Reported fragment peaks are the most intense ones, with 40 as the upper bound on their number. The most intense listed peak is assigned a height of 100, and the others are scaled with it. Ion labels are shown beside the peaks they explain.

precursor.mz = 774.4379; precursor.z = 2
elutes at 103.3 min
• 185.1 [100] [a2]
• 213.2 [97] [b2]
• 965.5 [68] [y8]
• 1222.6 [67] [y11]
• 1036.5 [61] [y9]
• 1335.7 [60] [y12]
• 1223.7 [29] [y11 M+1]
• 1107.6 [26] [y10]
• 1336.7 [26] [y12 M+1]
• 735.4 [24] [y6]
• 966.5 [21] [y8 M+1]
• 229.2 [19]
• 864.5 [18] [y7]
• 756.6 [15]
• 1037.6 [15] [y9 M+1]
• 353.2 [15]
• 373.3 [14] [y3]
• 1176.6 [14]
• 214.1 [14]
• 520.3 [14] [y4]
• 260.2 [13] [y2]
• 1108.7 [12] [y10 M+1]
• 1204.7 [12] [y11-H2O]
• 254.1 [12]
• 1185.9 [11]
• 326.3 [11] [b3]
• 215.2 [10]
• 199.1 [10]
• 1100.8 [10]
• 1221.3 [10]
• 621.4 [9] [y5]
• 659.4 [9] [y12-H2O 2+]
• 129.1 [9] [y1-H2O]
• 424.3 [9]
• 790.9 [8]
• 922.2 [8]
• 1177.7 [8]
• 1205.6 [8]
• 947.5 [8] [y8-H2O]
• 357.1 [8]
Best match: VLLS[Formyl]AATENTFLLK (prob. 90%)
Modified residues: formylation on S4
Chemical formula: C71H118N16O22
Calculated mass: 1546.8607 Da
Matched intensity: 79%
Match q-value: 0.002
Species: Danio rerio
Residues whose order the peaks leave open: V1-L2, L13-K14

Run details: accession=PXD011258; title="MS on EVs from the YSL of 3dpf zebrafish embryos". The sample was taken from Danio rerio. Experimental condition: material: extracellular vesicles. Digestion: trypsin. Data were collected with HCD fragmentation on LTQ Orbitrap. Fragment m/z values are accurate only to about 0.5.